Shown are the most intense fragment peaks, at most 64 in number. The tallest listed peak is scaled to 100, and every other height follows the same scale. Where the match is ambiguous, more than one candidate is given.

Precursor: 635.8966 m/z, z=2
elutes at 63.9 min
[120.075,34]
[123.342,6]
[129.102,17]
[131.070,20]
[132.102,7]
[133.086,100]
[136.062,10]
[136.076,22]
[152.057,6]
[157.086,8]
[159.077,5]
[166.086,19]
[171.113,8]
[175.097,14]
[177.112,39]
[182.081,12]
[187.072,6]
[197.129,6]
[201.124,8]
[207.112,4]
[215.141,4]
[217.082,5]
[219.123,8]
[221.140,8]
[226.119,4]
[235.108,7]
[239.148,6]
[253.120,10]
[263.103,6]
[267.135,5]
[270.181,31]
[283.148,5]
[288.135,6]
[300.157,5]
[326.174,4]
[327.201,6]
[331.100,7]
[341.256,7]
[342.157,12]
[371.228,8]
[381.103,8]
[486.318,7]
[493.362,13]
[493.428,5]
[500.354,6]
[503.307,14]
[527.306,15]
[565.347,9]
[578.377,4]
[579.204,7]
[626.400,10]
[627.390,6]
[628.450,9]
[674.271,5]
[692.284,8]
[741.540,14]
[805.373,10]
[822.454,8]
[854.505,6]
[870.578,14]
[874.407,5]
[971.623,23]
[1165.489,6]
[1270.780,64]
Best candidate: DALTELKVLRL [0.90]
Modified residues: none | Formula: C57H103N15O17 | Theoretical neutral mass: 1269.7656 Da | Error: +10.2 ppm | Cleavages seen: 8 of 10 | From protein: Toll-like receptor 7 (TLR7, Q9NYK1) | Protein positions: 287-297 | Organism: Homo sapiens | Residues whose order the peaks leave open: V8-R10
Annotated peaks: 132.102 (y1+ +L), 500.354 (y4+ +VLR), 628.450 (y5+ +K), 741.540 (y6+ +L), 870.578 (y7+ +E), 971.623 (y8+ +T), 486.318 (y8++), 578.377 (y10++ +AL), 187.072 (b2+ +DA), 300.157 (b3+ +L), 159.077 (a2+), 1270.780 (precursor+)

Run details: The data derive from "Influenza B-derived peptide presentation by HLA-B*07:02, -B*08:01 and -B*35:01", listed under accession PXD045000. The sample was sourced from Homo sapiens. Conditions of this sample: strain: C1R.B*35:01; material: B-lymphoblastoid cells; genotype: transfected with HLA-B*35:01; treatment: uninfected; extract: HLA class I peptides immunopurified with W6/32 antibody; fraction: pool 9. Protease treatment was omitted before the peptides were measured. Tandem mass spectra were obtained on Q Exactive.